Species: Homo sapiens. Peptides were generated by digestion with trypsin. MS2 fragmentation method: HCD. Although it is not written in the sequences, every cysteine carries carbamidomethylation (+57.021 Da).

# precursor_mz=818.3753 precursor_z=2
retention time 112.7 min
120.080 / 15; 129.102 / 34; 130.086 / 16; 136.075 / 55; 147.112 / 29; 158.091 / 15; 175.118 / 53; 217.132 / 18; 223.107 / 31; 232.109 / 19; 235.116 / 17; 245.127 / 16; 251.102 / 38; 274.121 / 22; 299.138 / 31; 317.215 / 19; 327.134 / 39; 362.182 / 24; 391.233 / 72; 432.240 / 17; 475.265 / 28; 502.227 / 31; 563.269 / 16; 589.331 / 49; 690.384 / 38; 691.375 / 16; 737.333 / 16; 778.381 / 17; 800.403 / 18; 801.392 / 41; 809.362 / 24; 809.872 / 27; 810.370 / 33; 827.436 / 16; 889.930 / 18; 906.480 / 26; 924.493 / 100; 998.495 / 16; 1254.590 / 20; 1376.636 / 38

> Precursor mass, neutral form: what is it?
Computed: 1634.736 Da. Method: (m/z − 1.00728) × 2.

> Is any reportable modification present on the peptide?
Nope.

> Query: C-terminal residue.
K, that is, lysine.

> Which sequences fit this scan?
YSMDNTPHTPTPFK (confidence 0.99)

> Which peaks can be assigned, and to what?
[(147.112, "y1"), (391.233, "y3"), (589.331, "y5"), (690.384, "y6"), (827.436, "y7"), (924.493, "y8"), (1254.590, "y11"), (251.102, "b2"), (129.102, "y1-H2O"), (130.086, "y1-NH3"), (906.480, "y8-H2O"), (223.107, "a2"), (809.362, "precursor-H2O^2"), (809.872, "precursor-NH3^2"), (217.132, "internal PF-CO"), (235.116, "internal PH"), (245.127, "internal PF"), (120.080, "imm. F"), (136.075, "imm. Y"), (810.370, "precursor-NH3^2+i")]

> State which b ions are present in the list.
b2.

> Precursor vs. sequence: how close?
The theoretical value, m/z 818.3772, yields a relative error of -2.3 ppm.

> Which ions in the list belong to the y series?
y1, y3, y5, y6, y7, y8 and y11.

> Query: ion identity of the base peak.
The peak at m/z 924.493 is assigned to y8, which represents the last 8 residues (PHTPTPFK), charge 1+.